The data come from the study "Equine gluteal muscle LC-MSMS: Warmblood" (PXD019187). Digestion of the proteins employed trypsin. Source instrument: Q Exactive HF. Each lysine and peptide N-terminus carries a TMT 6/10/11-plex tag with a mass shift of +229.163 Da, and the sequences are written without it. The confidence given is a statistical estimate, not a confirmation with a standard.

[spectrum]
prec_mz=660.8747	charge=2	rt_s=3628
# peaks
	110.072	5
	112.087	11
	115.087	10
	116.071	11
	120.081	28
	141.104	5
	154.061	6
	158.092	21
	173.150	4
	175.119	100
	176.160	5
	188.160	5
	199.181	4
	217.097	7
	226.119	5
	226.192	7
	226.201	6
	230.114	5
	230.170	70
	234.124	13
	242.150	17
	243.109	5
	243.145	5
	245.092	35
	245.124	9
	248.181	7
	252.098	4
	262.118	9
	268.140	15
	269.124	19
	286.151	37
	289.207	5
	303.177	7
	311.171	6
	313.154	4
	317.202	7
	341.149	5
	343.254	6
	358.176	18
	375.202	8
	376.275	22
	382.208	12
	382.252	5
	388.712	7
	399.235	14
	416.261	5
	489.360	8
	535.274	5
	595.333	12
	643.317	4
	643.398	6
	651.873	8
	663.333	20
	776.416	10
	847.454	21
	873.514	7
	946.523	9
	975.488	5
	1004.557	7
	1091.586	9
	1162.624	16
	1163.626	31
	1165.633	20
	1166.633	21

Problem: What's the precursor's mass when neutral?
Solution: By the relation M = (m/z − 1.00728) × 2, M is 1319.735 Da.

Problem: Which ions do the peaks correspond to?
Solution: 175.119 y1 +R, 873.514 y8, 1004.557 y9 +M, 317.202 b1 +S, 535.274 b3 +MS, 663.333 b4 +Q, 776.416 b5 +L, 847.454 b6 +A, 946.523 b7 +V, 158.092 y1-NH3, 245.124 y2-NH3, 289.207 a1, 651.873 prec-H2O^2, 112.087 Imm-R-NH3, 230.170 tag ion

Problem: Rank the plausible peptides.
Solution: {"SMSQLAVLSR": 0.99}